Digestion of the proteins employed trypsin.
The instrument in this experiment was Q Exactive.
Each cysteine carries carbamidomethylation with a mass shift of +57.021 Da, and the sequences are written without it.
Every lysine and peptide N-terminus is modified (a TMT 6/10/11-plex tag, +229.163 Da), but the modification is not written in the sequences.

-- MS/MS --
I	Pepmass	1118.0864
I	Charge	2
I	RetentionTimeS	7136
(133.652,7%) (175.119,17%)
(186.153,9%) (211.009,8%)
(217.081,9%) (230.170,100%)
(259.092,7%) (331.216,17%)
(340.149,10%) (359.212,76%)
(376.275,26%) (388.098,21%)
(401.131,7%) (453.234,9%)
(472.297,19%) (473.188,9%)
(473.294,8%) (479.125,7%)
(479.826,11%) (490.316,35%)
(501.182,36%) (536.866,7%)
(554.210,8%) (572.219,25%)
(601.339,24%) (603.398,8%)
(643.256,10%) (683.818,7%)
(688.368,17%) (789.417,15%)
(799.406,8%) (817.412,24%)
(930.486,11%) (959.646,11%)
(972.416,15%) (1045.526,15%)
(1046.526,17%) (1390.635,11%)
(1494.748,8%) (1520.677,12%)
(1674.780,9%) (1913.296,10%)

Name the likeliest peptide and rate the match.
EIESEIDSEEELINK 99%

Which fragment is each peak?
internal-ES 217.081, cleaved tag 230.170, internal-EE 259.092, a1 331.216, b1 359.212, y1 376.275, b2 472.297, y2-NH3 473.294, y2 490.316, b3 601.339, y3 603.398, b4 688.368, a5 789.417, b5-H2O 799.406, b5 817.412, b6 930.486, b7 1045.526, b7 isotope 1046.526, b10 1390.635